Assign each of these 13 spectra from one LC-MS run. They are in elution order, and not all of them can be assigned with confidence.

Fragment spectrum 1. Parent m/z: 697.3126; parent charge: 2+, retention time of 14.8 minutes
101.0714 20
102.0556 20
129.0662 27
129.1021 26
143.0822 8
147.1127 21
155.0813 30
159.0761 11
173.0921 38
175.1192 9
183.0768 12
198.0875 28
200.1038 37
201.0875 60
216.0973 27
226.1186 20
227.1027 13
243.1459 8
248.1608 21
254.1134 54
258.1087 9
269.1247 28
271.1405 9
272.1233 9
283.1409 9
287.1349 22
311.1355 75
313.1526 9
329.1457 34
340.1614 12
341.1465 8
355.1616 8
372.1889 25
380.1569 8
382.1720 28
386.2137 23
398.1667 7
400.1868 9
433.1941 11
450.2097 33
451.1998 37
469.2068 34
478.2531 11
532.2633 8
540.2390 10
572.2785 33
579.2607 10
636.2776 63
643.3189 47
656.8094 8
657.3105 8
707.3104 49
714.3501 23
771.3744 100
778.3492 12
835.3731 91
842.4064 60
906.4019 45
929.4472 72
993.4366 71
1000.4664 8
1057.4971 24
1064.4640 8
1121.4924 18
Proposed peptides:
- EAAGASAGAAGEGAM[Oxidation]R with an M+1 precursor: high, 99%
Theoretical neutral mass: 1391.6099 Da
Fragment assignments: y1 at 175.1192 | y4 at 450.2097 | y5 at 579.2607 | y6 at 636.2776 | y7 at 707.3104 | y8 at 778.3492 | y9 at 835.3731 | y10 at 906.4019 | y11 at 993.4366 | y12 at 1064.4640 | y13 at 1121.4924 | b2 at 201.0875 | b3 at 272.1233 | b4 at 329.1457 | b5 at 400.1868 | y4-CH4SO at 386.2137 | y4-NH3 at 433.1941 | y6-CH4SO at 572.2785 | y7-CH4SO at 643.3189 | y8-CH4SO at 714.3501 | y9-CH4SO at 771.3744 | y10-CH4SO at 842.4064 | y11-CH4SO at 929.4472 | y13-CH4SO at 1057.4971 | b2-H2O at 183.0768 | b3-H2O at 254.1134 | b4-H2O at 311.1355 | b5-H2O at 382.1720 | b6-H2O at 469.2068 | b7-H2O at 540.2390 | a1 at 102.0556 | a2 at 173.0921 | a5 at 372.1889 | int AG-CO at 101.0714 | int AG at 129.0662 | int AA at 143.0822 | int AS at 159.0761 | int GAS-H2O at 198.0875 | int AAG at 200.1038 | int GAS at 216.0973 | int AGE at 258.1087 | int AAGA at 271.1405 | int AGAS at 287.1349

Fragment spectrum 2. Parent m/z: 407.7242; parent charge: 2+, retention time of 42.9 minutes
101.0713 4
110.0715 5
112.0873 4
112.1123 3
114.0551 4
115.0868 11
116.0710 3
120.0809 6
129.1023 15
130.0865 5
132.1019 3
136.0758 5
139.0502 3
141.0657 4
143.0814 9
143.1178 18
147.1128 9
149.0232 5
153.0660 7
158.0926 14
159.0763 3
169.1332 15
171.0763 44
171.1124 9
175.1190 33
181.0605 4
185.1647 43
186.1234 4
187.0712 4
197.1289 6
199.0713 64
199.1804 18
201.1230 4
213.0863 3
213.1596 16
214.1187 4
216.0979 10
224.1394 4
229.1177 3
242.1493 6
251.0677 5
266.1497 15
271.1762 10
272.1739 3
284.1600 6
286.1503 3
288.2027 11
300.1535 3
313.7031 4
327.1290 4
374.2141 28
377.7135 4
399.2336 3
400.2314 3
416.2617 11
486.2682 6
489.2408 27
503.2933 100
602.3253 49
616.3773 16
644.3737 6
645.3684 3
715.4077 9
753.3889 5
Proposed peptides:
- [Delta:H(2)C(2)]-DGLSQIR: fairly high, 85%
- another sequence or form: very low, 15%
Theoretical neutral mass: 813.4345 Da
Fragment assignments: y1 at 175.1190 | y2 at 288.2027 | y3 at 416.2617 | y4 at 503.2933 | y5 at 616.3773 | b2 at 199.0713 | y1-NH3 at 158.0926 | y2-NH3 at 271.1762 | y3-NH3 at 399.2336 | y4-NH3 at 486.2682 | b2-H2O at 181.0605 | a1 at 114.0551 | a2 at 171.0763 | a3 at 284.1600 | int GL-CO at 143.1178 | int GL at 171.1124 | int LS at 201.1230 | int SQ at 216.0979 | int QI at 242.1493 | imm. Q at 101.0713 | imm. R-NH3 at 112.0873

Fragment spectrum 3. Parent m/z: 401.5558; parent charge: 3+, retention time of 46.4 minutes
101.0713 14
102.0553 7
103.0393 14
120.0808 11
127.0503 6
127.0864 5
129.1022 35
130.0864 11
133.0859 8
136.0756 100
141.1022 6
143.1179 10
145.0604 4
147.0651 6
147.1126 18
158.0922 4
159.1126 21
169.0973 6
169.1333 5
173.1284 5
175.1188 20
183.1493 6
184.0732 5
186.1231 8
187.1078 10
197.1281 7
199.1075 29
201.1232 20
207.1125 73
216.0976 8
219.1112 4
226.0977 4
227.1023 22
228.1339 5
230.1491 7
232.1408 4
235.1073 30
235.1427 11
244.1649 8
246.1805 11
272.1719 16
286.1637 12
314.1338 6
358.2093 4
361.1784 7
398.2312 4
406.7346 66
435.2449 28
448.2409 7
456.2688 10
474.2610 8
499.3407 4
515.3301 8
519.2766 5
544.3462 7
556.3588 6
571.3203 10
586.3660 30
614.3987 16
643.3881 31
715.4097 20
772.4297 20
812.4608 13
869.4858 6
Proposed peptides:
- [Carbamidomethyl]-AYVPESVKPR: medium, 75%
- another sequence or form: very low, 25%
Fragment assignments: y1 at 175.1188 | y2 at 272.1719 | y5 at 586.3660 | y6 at 715.4097 | y6^2 at 358.2093 | y7 at 812.4608 | y7^2 at 406.7346 | y8^2 at 456.2688 | y1-NH3 at 158.0922 | a1 at 101.0713 | int PES at 314.1338 | imm. E at 102.0553 | imm. Y at 136.0756

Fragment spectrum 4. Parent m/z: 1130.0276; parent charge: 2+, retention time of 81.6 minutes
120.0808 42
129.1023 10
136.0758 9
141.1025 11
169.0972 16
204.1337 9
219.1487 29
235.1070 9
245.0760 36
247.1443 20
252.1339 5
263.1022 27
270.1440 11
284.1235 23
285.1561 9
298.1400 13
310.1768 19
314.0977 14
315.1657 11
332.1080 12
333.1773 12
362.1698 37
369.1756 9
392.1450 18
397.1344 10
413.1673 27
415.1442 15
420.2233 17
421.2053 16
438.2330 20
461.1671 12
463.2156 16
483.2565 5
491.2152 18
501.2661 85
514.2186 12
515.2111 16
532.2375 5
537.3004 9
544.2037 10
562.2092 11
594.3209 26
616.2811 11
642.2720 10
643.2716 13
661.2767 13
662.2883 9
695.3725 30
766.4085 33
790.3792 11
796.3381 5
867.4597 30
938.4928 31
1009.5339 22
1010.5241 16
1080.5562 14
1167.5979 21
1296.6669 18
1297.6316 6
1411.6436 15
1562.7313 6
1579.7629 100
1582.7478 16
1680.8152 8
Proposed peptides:
- VFDESTPADESAAATATGVQYK with an M+1 precursor: high, 99%
Theoretical neutral mass: 2257.0386 Da
Fragment assignments: y2 at 310.1768 | y3 at 438.2330 | y4 at 537.3004 | y5 at 594.3209 | y6 at 695.3725 | y7 at 766.4085 | y8 at 867.4597 | y9 at 938.4928 | y10 at 1009.5339 | y11 at 1080.5562 | y12 at 1167.5979 | y13 at 1296.6669 | y14 at 1411.6436 | y16 at 1579.7629 | y16^2 at 790.3792 | y17 at 1680.8152 | b2 at 247.1443 | b3 at 362.1698 | b4 at 491.2152 | y1-H2O at 129.1023 | y3-H2O at 420.2233 | y3-NH3 at 421.2053 | y16-NH3 at 1562.7313 | b6-H2O at 661.2767 | a2 at 219.1487 | a4 at 463.2156 | int PA-CO at 141.1025 | int PA at 169.0972 | int FD-CO at 235.1070 | int DE at 245.0760 | int TPA-H2O at 252.1339 | int FD at 263.1022 | int TPA at 270.1440 | int PAD at 284.1235 | int GVQ at 285.1561 | int DES-H2O at 314.0977 | int AAAT at 315.1657 | int DES at 332.1080 | int FDE at 392.1450 | int PADE at 413.1673 | imm. F at 120.0808 | imm. Y at 136.0758

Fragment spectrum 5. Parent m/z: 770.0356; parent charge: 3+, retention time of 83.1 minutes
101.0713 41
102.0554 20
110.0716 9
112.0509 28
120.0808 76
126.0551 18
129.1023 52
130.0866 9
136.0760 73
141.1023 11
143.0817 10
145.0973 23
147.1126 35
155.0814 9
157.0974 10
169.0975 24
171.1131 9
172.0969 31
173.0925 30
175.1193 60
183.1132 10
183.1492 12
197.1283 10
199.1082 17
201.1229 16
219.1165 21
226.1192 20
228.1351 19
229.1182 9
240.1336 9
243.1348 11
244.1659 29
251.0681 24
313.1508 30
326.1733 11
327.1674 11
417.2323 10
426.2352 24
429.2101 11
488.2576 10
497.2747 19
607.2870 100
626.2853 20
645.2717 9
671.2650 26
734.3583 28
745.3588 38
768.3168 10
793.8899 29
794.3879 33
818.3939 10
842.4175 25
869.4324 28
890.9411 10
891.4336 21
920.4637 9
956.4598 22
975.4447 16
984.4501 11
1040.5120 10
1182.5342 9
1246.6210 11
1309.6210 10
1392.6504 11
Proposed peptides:
- TALEEQPTQPIDPLEADHM[Oxidation]R with an M+1 precursor: low, 50%
- TALEEQPTQPIDPLEADH[Oxidation]MR with an M+1 precursor: very low, 10%
- another sequence or form: low, 40%
The peaks do not settle the modification site.
Fragment assignments, assuming the first: y1 at 175.1193 | y5 at 645.2717 | y8 at 984.4501 | y11 at 1309.6210 | y14^2 at 818.3939 | b2 at 173.0925 | y8-CH4SO at 920.4637 | b2-H2O at 155.0814 | a2 at 145.0973 | imm. Q at 101.0713 | imm. E at 102.0554 | imm. H at 110.0716

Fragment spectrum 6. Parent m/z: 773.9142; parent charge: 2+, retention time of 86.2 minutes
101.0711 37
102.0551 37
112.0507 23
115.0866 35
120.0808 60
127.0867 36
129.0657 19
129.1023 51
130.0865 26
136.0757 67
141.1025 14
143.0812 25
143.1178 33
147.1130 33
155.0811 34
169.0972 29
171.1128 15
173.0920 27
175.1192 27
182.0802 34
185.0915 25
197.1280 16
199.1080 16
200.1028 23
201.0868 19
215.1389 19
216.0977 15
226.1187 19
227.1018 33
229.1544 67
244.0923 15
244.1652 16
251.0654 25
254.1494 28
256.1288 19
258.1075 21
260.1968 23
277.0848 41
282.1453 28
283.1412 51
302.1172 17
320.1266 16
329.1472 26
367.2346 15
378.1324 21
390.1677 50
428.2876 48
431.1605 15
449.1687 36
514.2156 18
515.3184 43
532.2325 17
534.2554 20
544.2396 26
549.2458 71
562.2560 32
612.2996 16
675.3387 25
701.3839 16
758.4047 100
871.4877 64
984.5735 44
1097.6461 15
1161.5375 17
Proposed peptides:
- ATM[Oxidation]ELLLGADSPAIK with an M+1 precursor: high, 99%
Theoretical neutral mass: 1544.8120 Da
Fragment assignments: y1 at 147.1130 | y2 at 260.1968 | y4 at 428.2876 | y5 at 515.3184 | y7 at 701.3839 | y8 at 758.4047 | y9 at 871.4877 | y10 at 984.5735 | b2 at 173.0920 | b3 at 320.1266 | b4 at 449.1687 | b5 at 562.2560 | b6 at 675.3387 | y1-H2O at 129.1023 | y1-NH3 at 130.0865 | b2-H2O at 155.0811 | b3-CH4SO at 256.1288 | b3-H2O at 302.1172 | b4-H2O at 431.1605 | b5-H2O at 544.2396 | a5 at 534.2554 | int GAD at 244.0923 | int TM[Oxidation]E at 378.1324 | int M[Oxidation]EL at 390.1677 | imm. E at 102.0551

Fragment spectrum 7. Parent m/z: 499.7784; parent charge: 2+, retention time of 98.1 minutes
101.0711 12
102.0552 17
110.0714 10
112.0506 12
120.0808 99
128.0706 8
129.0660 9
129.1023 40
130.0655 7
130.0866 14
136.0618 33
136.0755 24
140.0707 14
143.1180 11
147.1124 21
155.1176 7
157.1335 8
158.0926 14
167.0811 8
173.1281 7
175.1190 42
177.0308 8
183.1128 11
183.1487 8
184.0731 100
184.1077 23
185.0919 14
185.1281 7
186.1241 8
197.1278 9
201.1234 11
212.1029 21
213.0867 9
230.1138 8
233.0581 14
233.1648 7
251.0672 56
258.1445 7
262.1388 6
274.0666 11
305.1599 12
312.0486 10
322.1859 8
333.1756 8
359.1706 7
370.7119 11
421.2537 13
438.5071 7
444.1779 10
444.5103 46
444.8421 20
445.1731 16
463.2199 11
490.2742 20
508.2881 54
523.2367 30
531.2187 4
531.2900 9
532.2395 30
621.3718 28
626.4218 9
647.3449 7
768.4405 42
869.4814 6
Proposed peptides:
- QTFLSVFR with an M+1 precursor: high, 99%
Theoretical neutral mass: 996.5393 Da
Fragment assignments: y1 at 175.1190 | y2 at 322.1859 | y3 at 421.2537 | y4 at 508.2881 | y5 at 621.3718 | y6 at 768.4405 | y7 at 869.4814 | b2 at 230.1138 | y1-NH3 at 158.0926 | y2-NH3 at 305.1599 | y4-H2O at 490.2742 | b2-H2O at 212.1029 | b2-NH3 at 213.0867 | b3-H2O at 359.1706 | a1 at 101.0711 | imm. F at 120.0808

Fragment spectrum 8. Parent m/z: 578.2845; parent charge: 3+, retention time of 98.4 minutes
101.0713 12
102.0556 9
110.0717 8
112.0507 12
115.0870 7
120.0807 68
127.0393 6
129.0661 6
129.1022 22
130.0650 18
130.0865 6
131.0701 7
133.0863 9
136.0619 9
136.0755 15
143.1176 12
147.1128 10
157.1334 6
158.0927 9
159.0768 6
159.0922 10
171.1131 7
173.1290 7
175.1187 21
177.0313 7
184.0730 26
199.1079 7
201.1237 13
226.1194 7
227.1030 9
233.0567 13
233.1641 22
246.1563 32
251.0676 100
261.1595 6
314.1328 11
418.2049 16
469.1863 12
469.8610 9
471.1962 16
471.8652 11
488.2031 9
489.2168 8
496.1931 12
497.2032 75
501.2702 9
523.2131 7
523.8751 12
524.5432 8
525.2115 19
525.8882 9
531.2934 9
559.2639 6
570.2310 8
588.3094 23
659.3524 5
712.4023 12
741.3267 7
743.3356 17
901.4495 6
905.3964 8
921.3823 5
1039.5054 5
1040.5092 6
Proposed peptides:
- FLPESAWGANAGLGDAR with an M+1 precursor: high, 98%
Theoretical neutral mass: 1730.8376 Da
Fragment assignments: y1 at 175.1187 | y2 at 246.1563 | y4 at 418.2049 | y5 at 531.2934 | y6 at 588.3094 | y7 at 659.3524 | y10 at 901.4495 | b2 at 261.1595 | y1-NH3 at 158.0927 | a2 at 233.1641 | int PES at 314.1328 | imm. E at 102.0556 | imm. F at 120.0807 | imm. W at 159.0922

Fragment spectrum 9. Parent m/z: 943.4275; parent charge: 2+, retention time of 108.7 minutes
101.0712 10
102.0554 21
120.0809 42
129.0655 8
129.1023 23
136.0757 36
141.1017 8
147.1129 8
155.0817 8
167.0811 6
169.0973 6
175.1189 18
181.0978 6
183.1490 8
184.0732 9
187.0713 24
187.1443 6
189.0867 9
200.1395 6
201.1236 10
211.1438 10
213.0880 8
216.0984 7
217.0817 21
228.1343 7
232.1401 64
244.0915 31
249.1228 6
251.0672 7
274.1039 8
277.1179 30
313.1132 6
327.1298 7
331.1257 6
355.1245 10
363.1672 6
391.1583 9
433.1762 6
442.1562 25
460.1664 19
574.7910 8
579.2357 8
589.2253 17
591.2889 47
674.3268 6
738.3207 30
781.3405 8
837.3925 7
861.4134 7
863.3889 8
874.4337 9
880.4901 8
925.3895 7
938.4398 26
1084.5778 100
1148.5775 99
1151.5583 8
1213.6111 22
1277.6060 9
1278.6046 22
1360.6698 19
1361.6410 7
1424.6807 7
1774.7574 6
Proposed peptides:
- SEGGEFEPLTVM[Oxidation]PFDGR with an M+2 precursor: high, 99%
Theoretical neutral mass: 1882.8407 Da
Fragment assignments: y1 at 175.1189 | y2 at 232.1401 | y5 at 591.2889 | y6 at 738.3207 | y7 at 837.3925 | y8 at 938.4398 | y10 at 1148.5775 | y10^2 at 574.7910 | y12 at 1424.6807 | b2 at 217.0817 | b3 at 274.1039 | b4 at 331.1257 | b5 at 460.1664 | y6-CH4SO at 674.3268 | y10-CH4SO at 1084.5778 | b4-H2O at 313.1132 | b5-H2O at 442.1562 | b6-H2O at 589.2253 | a2 at 189.0867 | int PL-CO at 183.1490 | int EG at 187.0713 | int TV at 201.1236 | int PL at 211.1438 | int EGG at 244.0915 | int EF-CO at 249.1228 | int EF at 277.1179 | int GGEF at 391.1583 | imm. E at 102.0554 | imm. F at 120.0809

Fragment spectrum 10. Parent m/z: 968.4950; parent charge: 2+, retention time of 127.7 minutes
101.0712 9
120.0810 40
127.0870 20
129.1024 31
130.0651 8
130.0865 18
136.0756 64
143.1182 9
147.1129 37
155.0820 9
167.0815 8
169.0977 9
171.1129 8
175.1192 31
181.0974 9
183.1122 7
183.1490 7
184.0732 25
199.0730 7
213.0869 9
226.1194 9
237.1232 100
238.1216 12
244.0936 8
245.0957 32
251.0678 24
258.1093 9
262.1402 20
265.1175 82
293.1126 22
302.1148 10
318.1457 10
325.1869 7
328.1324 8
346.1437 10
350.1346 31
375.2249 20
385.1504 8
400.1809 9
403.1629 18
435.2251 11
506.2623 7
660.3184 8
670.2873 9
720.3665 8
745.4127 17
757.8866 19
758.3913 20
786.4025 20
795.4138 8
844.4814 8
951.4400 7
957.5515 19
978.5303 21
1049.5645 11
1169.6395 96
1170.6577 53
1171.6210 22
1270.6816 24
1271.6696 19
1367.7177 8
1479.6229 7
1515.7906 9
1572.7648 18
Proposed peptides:
- TYVGPM[Oxidation]TPDLVEQILDK with an M+1 precursor: high, 98%
Theoretical neutral mass: 1933.9707 Da
Fragment assignments: y1 at 147.1129 | y2 at 262.1402 | y3 at 375.2249 | y6 at 745.4127 | y7 at 844.4814 | y8 at 957.5515 | y10 at 1169.6395 | y11 at 1270.6816 | y13^2 at 757.8866 | y14^2 at 786.4025 | b2 at 265.1175 | y1-H2O at 129.1024 | y1-NH3 at 130.0865 | a2 at 237.1232 | int GP-CO at 127.0870 | int GP at 155.0820 | int PD at 213.0869 | int PM[Oxidation] at 245.0957 | int EQ at 258.1093 | int GPM[Oxidation] at 302.1148 | int PM[Oxidation]T-H2O at 328.1324 | int PM[Oxidation]T at 346.1437 | int GPM[Oxidation]T at 403.1629 | imm. Q at 101.0712 | imm. Y at 136.0756 | y13^2 13C at 758.3913

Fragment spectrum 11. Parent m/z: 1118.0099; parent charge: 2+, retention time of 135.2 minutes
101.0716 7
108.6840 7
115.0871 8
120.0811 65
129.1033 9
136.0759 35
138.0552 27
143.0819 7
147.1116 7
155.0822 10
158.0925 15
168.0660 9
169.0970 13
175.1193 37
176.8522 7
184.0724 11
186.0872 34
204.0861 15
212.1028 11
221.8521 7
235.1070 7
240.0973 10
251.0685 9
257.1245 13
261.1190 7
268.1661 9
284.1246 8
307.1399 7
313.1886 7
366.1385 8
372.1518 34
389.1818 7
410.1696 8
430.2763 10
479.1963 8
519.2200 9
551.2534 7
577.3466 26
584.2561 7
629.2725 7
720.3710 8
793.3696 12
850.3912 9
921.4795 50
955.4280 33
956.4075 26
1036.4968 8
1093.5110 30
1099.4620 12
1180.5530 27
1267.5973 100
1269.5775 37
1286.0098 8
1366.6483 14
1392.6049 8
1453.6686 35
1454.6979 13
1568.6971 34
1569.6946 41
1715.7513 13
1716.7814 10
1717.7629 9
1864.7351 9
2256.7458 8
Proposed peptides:
- NAADFFDSVSSGDGSAEFAALR with an M+1 precursor: high, 99%
Theoretical neutral mass: 2232.9924 Da
Fragment assignments: y1 at 175.1193 | y4 at 430.2763 | y5 at 577.3466 | y9 at 921.4795 | y10 at 1036.4968 | y11 at 1093.5110 | y12 at 1180.5530 | y13 at 1267.5973 | y14 at 1366.6483 | y15 at 1453.6686 | y16 at 1568.6971 | b2 at 186.0872 | b3 at 257.1245 | b4 at 372.1518 | b5 at 519.2200 | b3-NH3 at 240.0973 | a2 at 158.0925 | int AA-CO at 115.0871 | int AA at 143.0819 | int DFF at 410.1696 | imm. F at 120.0811 | y16 13C at 1569.6946

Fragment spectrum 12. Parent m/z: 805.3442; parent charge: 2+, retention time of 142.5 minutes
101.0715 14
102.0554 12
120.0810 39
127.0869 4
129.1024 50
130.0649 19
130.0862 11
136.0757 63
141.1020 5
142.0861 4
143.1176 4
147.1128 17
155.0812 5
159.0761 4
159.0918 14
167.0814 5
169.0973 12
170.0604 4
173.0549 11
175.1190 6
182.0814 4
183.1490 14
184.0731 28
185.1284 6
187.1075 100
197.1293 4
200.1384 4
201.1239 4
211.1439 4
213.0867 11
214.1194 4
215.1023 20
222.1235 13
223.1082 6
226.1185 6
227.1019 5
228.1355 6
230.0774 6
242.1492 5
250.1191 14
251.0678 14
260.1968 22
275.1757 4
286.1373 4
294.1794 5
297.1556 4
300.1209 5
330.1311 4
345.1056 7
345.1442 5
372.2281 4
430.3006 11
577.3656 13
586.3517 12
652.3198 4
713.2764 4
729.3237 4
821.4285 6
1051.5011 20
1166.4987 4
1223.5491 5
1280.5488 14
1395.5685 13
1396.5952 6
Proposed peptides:
- DVDGGDN[Deamidated]DEDFGLKL: fairly high, 95%
Theoretical neutral mass: 1608.6791 Da
Fragment assignments: y2 at 260.1968 | y4 at 430.3006 | y5 at 577.3656 | y7 at 821.4285 | y9 at 1051.5011 | y10 at 1166.4987 | y11 at 1223.5491 | y12 at 1280.5488 | y13 at 1395.5685 | b2 at 215.1023 | b3 at 330.1311 | a2 at 187.1075 | int DGG at 230.0774 | int DGGD at 345.1056 | imm. E at 102.0554 | imm. F at 120.0810

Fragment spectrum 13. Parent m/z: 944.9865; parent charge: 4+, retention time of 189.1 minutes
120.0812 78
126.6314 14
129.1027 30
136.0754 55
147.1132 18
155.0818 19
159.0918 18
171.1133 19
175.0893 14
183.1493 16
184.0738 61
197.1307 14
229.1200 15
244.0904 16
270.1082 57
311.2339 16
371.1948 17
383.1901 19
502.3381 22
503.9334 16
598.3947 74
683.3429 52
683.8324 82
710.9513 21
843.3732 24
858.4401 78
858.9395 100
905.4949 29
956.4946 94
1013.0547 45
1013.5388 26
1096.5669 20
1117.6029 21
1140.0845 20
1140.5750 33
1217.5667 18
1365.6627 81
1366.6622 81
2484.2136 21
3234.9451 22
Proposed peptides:
- KLFLPGGLM[Oxidation]DRDEINPVLN[Deamidated]GTLPGDYGYDPLGLAK with an M+1 precursor: low, 55%
- another sequence or form: low, 45%
Fragment assignments: y1 at 147.1132 | y6 at 598.3947 | y10 at 1096.5669 | y13 at 1365.6627 | y13^2 at 683.3429 | b4 at 502.3381 | b15^2 at 858.4401 | b17^2 at 956.4946 | b18^2 at 1013.0547 | y1-H2O at 129.1027 | b21-H2O^2 at 1140.5750 | int PG at 155.0818 | int GL at 171.1133 | int LN[Deamidated] at 229.1200 | int PGD at 270.1082 | int LPGD at 383.1901 | imm. F at 120.0812 | imm. Y at 136.0754 | b15^2 13C at 858.9395 | y13 13C at 1366.6622

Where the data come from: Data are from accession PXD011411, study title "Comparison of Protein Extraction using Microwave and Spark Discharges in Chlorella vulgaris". organism=Chlorella vulgaris. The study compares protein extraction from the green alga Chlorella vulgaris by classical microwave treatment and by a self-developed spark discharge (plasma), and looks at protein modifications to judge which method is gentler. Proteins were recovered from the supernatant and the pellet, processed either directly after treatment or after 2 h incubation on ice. Experimental condition: material: whole cells; treatment: spark discharge; extract: pellet; time: directly processed. Peptides were generated by digestion with trypsin. Run on Q Exactive, fragmented with HCD.